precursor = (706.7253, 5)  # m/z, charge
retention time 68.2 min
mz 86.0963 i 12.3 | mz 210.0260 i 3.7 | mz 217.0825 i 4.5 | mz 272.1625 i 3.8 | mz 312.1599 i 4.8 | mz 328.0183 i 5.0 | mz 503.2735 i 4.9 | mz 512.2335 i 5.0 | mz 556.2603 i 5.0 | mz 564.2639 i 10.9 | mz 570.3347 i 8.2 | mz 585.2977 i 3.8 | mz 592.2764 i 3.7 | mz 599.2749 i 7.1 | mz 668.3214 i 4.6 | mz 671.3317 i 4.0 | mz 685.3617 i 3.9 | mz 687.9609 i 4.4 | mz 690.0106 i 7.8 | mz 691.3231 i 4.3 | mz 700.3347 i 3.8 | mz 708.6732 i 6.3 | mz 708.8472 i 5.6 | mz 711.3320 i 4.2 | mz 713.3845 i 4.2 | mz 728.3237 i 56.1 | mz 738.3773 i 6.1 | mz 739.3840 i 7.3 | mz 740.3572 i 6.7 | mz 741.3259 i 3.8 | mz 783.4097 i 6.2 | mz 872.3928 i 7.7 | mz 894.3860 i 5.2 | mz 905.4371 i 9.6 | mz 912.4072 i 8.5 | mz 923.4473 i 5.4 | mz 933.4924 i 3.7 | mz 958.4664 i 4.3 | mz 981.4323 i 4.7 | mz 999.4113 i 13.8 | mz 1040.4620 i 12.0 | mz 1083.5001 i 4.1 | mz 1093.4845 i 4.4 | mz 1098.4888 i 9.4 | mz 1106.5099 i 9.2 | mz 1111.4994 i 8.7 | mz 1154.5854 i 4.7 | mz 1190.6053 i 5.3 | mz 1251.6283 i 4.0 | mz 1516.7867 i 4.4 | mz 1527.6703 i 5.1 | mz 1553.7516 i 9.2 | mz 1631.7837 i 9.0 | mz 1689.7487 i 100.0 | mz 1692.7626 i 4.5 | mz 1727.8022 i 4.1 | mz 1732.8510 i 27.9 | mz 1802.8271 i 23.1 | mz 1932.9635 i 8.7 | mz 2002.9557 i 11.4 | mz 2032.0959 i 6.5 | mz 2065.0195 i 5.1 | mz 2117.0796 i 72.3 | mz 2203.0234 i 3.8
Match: SERPEEPSQASEAESLLPIDEHVEEGHDAEGR (prob. 99%)
PTMs: none
Monoisotopic mass: 3528.5877 Da
Explained intensity: 50%
Bond coverage: 16 of 31
From protein: CDP-diacylglycerol--serine O-phosphatidyltransferase (PS683_04260, A0A5E6SXH5)
Residues: 2-33
Organism: Pseudomonas fluorescens
Observed mass: 3528.590 Da
Peak identities:
- 741.33: y7
- 999.41: y9
- 1098.49: y10
- 1689.75: y15
- 1802.83: y16
- 958.47: y17++
- 2002.96: y18
- 668.32: y18+++
- 711.33: y19+++
- 2203.02: y20
- 217.08: b2
- 599.27: b5
- 728.32: b6
- 912.41: b8
- 1040.46: b9
- 1111.50: b10
- 556.26: b10++
- 1527.67: b14
- 1727.80: b16
- 1083.50: b20++
- 894.39: b8-H2O
- 1093.48: b10-H2O
- 592.28: internal-PIDEH
- 86.10: L/I immonium

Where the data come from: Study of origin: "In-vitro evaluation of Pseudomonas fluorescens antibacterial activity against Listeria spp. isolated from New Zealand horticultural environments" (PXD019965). Sample organism: Pseudomonas fluorescens. Experimental condition: material: cells; medium: BHI broth; time: 24 h growth; extract: whole-cell lysate, tryptic digest. Digestion: trypsin. Mass spectrometer: TripleTOF 6600.